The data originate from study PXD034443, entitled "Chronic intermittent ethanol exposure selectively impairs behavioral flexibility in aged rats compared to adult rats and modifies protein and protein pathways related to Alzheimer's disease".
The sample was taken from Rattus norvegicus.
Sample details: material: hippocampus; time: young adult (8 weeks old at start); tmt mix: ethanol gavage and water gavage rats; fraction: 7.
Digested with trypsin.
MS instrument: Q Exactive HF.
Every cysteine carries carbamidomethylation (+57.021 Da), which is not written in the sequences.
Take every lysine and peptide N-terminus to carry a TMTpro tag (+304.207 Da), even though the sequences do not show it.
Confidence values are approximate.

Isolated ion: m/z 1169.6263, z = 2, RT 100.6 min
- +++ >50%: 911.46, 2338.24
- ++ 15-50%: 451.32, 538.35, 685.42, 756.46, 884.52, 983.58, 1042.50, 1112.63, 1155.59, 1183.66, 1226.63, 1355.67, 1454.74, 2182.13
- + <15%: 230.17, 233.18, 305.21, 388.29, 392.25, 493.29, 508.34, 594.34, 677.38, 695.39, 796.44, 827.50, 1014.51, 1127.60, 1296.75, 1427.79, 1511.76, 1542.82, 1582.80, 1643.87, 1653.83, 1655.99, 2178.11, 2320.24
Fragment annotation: 451.32 (y1 +K), 538.35 (y2 +S), 685.42 (y3 +F), 756.46 (y4 +A), 827.50 (y5 +A), 884.52 (y6 +G), 983.58 (y7 +V), 1112.63 (y8 +E), 1183.66 (y9 +A), 1296.75 (y10 +I), 1427.79 (y11 +M), 1542.82 (y12 +D), 1643.87 (y13 +T), 392.25 (b1 +S), 493.29 (b2 +T), 594.34 (b3 +T), 695.39 (b4 +T), 796.44 (b5 +T), 911.46 (b6 +D), 1042.50 (b7 +M), 1155.59 (b8 +I), 1226.63 (b9 +A), 1355.67 (b10 +E), 1454.74 (b11 +V), 1511.76 (b12 +G), 1582.80 (b13 +A), 1653.83 (b14 +A), 677.38 (b4-18), 1014.51 (a7), 1127.60 (a8), 2338.24 (precursor), 305.21 (whole tag)
Rank 1: STTTTDMIAEVGAAFSK (99%)
Mods: only the fixed ones | Chemical formula: C89[13C]14H170N20[15N]4O34S | Theoretical neutral mass: 2337.2383 Da | Precursor mass error: -0.1 ppm | Matched intensity: 91% | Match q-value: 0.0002 | Measured neutral mass: 2337.238 Da